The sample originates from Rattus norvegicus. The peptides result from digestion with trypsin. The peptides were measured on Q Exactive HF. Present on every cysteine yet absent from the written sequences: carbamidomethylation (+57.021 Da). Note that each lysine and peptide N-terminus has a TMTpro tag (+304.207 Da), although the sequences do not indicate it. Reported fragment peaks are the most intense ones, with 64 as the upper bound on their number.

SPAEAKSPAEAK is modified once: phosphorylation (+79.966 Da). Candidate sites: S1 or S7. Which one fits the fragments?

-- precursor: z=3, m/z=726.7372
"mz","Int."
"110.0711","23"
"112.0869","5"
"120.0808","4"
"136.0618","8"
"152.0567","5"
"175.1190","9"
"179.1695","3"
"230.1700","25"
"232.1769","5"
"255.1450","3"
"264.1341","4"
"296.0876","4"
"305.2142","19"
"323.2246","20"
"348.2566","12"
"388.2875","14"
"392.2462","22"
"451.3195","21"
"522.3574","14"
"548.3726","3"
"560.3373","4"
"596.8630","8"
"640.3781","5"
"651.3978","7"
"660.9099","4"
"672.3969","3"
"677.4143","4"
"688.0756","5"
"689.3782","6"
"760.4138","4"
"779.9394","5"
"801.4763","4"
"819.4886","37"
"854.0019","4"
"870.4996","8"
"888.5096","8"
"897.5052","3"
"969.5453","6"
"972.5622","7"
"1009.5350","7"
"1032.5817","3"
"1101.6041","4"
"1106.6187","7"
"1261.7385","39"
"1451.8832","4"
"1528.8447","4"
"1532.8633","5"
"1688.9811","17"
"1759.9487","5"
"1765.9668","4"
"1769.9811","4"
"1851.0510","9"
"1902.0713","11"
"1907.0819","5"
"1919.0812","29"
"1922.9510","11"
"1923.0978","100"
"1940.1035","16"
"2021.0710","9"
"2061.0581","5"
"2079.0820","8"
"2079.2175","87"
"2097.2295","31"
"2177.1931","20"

The site is S7: SPAEAKS[+79.9663]PAEAK. A fit to b1 at 392.2462, b6²⁺ at 596.8630 and b4 at 689.3782 is obtained with S7 and not with S1.

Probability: 99%
Matched peaks:
mz,ion
305.2142,tag ion
392.2462,b1
451.3195,y1
522.3574,y2
560.3373,b3
596.8630,b6²⁺
651.3978,y3
660.9099,y7-H3PO4²⁺
689.3782,b4
760.4138,b5
779.9394,b10-H3PO4²⁺
801.4763,y5-H2O
819.4886,y5
888.5096,y6-H3PO4
1261.7385,b7-H3PO4
1688.9811,y11-H3PO4